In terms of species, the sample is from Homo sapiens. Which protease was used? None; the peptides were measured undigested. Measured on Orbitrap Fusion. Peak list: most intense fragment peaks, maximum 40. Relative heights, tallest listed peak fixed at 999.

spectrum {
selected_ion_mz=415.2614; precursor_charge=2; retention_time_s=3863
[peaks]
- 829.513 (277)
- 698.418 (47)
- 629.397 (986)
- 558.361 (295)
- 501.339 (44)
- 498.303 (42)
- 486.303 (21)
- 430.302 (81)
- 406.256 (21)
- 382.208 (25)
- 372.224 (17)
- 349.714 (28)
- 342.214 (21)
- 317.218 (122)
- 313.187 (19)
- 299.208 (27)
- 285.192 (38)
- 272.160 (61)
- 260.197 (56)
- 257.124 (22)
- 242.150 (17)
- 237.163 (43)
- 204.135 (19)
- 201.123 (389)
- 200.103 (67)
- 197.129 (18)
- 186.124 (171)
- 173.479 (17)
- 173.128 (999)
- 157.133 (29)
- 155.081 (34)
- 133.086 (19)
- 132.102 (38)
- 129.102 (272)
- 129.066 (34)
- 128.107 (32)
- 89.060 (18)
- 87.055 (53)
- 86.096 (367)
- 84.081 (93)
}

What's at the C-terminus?
The residue is leucine or isoleucine (L/I).

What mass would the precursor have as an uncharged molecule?
First m/z − 1.00728, then × 2: 828.508 Da.

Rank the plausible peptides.
1) SLAGALGKL - 0.99

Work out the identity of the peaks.
y1 at 132.102, y2 at 260.197, y3 at 317.218, y4 at 430.302, y5 at 501.339, y6 at 558.361, y7 at 629.397, b2 at 201.123, b3 at 272.160, b8 at 698.418, b8++ at 349.714, y3-H2O at 299.208, b5-H2O at 382.208, a2 at 173.128, parent-H2O++ at 406.256, parent at 829.513, int(AG) at 129.066, int(GK) at 186.124, int(AGA) at 200.103, int(LAG) at 242.150, int(LAGA) at 313.187, immonium K-NH3 at 84.081, immonium L/I at 86.096

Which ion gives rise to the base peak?
Assignment for m/z 173.128: a2, i.e. the first 2 residues (SL), charge 1+, minus CO.

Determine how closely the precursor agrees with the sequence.
m/z calculated: 415.2607. Resulting error: +1.6 ppm.

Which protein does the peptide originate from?
Nucleolar protein 11 (NOL11, Q9H8H0), residues 337 to 345.

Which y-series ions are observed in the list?
y1, y2, y3, y4, y5, y6 and y7.